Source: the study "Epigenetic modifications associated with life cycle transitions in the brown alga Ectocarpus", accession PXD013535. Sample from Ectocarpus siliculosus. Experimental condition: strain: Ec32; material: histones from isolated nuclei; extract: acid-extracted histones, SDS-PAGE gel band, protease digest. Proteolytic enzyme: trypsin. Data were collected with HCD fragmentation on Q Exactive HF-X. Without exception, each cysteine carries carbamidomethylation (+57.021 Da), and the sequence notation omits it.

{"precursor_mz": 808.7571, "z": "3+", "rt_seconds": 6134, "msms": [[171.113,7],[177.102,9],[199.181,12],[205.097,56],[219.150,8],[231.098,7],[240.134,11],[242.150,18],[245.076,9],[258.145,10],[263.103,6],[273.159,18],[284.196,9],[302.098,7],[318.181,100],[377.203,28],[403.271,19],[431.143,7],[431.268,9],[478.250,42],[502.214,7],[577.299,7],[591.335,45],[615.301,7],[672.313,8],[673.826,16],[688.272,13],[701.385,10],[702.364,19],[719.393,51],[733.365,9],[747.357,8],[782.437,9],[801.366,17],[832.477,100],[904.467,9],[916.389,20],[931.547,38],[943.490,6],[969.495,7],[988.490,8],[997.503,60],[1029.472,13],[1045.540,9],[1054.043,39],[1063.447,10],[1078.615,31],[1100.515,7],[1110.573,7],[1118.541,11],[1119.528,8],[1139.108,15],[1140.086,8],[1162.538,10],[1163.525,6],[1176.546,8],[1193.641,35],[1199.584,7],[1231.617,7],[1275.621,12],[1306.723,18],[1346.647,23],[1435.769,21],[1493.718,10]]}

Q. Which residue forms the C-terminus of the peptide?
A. Lysine, symbol K.

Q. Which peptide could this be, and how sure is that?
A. FGLLGEDEKELDFVLQLTTEK - secure, 99%

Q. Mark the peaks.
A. 171.113: int(GL), 177.102: a2, 205.097: b2, 231.098: int(TE), 242.150: int(LQ), 245.076: int(ED), 258.145: y2-H2O, 263.103: int(DF), 284.196: int(GLL), 302.098: int(GED), 318.181: b3, 377.203: y3, 403.271: a4, 431.143: int(GEDE), 431.268: b4, 478.250: y4, 502.214: int(EDEK), 591.335: y5, 673.826: b12 2+, 701.385: y6-H2O, 702.364: y6-NH3, 719.393: y6, 747.357: b13 2+, 782.437: y13 2+, 832.477: y7, 904.467: y15 2+, 931.547: y8, 988.490: y17-H2O 2+, 997.503: y17 2+, 1045.540: y18-NH3 2+, 1054.043: y18 2+, 1078.615: y9, 1118.541: b10, 1193.641: y10, 1231.617: b11, 1306.723: y11, 1346.647: b12, 1435.769: y12, 1493.718: b13

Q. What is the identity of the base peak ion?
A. mz=832.477; ion=y7; description=the last 7 residues (LQLTTEK), charge 1+

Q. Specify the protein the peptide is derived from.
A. Uncharacterized protein (Esi_0000_0368, D8LBC1), residues 85 to 105.

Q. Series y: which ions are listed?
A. y3, y4, y5, y6, y7, y8, y9, y10, y11, y12, y13, y15, y17 and y18.